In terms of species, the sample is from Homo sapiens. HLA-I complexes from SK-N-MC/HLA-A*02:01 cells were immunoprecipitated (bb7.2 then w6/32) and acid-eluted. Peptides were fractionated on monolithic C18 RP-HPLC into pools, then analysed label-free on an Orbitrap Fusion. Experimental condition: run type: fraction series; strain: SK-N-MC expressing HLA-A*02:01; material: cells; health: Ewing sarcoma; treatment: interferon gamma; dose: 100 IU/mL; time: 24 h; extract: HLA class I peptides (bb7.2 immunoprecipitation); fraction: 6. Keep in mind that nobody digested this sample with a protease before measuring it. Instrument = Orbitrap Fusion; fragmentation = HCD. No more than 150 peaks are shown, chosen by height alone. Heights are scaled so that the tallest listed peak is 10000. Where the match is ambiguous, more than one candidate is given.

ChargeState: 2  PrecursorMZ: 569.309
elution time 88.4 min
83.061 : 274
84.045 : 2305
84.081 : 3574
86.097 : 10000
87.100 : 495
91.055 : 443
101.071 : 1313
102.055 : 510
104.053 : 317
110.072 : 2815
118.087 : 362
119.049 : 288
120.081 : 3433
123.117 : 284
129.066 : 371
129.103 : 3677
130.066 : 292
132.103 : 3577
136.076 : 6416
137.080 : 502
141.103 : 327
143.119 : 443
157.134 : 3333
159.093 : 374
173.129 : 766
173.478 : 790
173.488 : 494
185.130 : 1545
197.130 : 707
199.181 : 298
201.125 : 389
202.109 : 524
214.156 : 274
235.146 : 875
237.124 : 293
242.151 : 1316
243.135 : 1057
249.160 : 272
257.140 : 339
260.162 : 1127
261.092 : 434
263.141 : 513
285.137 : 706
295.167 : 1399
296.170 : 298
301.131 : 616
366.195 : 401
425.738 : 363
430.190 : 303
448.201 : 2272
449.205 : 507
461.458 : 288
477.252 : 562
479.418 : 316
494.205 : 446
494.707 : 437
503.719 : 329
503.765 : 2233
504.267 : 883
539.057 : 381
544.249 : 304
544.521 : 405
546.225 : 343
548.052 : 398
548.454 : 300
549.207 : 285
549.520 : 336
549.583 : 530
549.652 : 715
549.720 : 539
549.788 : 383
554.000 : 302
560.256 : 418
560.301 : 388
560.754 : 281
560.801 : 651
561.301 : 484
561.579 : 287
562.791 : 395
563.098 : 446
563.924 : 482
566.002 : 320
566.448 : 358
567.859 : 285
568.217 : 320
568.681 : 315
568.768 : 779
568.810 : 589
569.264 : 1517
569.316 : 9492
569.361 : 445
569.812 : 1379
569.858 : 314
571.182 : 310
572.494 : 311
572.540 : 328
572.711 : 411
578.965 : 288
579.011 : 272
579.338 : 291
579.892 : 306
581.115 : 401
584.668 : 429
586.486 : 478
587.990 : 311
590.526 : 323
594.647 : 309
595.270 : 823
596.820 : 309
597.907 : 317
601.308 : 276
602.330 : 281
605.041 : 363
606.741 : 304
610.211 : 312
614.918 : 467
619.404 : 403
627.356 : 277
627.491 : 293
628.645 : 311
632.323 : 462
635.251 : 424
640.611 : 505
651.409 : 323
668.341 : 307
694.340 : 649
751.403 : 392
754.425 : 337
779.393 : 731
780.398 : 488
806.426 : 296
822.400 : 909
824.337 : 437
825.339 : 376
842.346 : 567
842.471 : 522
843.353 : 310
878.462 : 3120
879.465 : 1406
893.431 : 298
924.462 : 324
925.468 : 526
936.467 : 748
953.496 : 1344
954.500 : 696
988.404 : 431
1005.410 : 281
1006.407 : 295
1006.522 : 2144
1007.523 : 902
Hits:
  ALFYHFVQI (0.99)
Mods: none
Elemental formula: C58H80N12O12
Share of listed intensity explained: 57%
Bond coverage: 6 of 8
Protein: Condensin-2 complex subunit D3 (NCAPD3, P42695)
Location: 91-99
Protein's organism: Homo sapiens
Measured neutral mass: 1136.603 Da
Interpreted peaks: imm. L/I = 86.097, parent++ = 569.316, imm. Y = 136.076, y1+ = 132.103, imm. F = 120.081, a2+ = 157.134, b7+ = 878.462, imm. H = 110.072, imm. Q-NH3 = 84.045, internal-FYH = 448.201, b8++ = 503.765, b8+ = 1006.522, b2+ = 185.130, b7+ 13C = 879.465, y7+ = 953.496, y2-H2O+ = 242.151, imm. Q = 101.071, y2+ = 260.162, y2-NH3+ = 243.135, b8+ 13C = 1007.523, b8++ 13C = 504.267, internal-FYHF = 595.270, y7-NH3+ = 936.467, b6+ = 779.393, internal-HF = 285.137, y7+ 13C = 954.500, parent-NH3++ = 560.801, internal-YH = 301.131, y7++ = 477.252, internal-FYH 13C = 449.205, imm. Y 13C = 137.080, imm. L/I 13C = 87.100, b6+ 13C = 780.398, parent-NH3++ 13C = 561.301, b5+ = 632.323, a6+ = 751.403, parent-H2O++ = 560.301, internal-HF-CO = 257.140, y6+ = 806.426